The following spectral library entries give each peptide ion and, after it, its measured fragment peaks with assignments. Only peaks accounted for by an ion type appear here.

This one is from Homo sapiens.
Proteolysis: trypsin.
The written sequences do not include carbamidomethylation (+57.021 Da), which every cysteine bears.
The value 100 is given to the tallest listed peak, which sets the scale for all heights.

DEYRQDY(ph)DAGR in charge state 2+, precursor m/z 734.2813
[
- 303.176 : 24 [y3]
- 612.246 : 100 [y9++]
- 661.238 : 41 [y5]
- 676.767 : 57 [y10++]
- 685.286 : 71 [precursor-H3PO4++]
- 725.271 : 78 [precursor-H2O++]
- 725.768 : 94 [precursor-NH3++]
- 807.329 : 27 [b6]
- 1165.384 : 75 [b8]
]
Match probability: 99%

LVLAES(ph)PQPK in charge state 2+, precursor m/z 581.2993
[
- 469.277 : 9 [y4]
- 475.222 : 35 [y8++]
- 572.298 : 10 [precursor-H2O++]
- 618.266 : 14 [y5-H2O]
- 636.280 : 18 [y5]
- 667.345 : 16 [y6-H3PO4]
- 738.376 : 33 [y7-H3PO4]
- 747.306 : 22 [y6-H2O]
- 765.307 : 13 [y6]
- 836.357 : 46 [y7]
- 851.461 : 62 [y8-H3PO4]
- 932.410 : 9 [y8-NH3]
- 949.441 : 100 [y8]
- 950.538 : 9 [y9-H3PO4]
- 1048.500 : 18 [y9]
]
Match probability: 99%

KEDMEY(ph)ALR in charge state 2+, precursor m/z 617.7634
[
- 373.174 : 1 [b3]
- 602.270 : 2 [y4]
- 608.758 : 1 [precursor-H2O++]
- 731.315 : 3 [y5]
- 862.353 : 4 [y6]
- 977.380 : 9 [y7]
- 1088.412 : 2 [y8-H2O]
- 1106.423 : 6 [y8]
- 1234.520 : 100 [precursor]
]
Match probability: 99%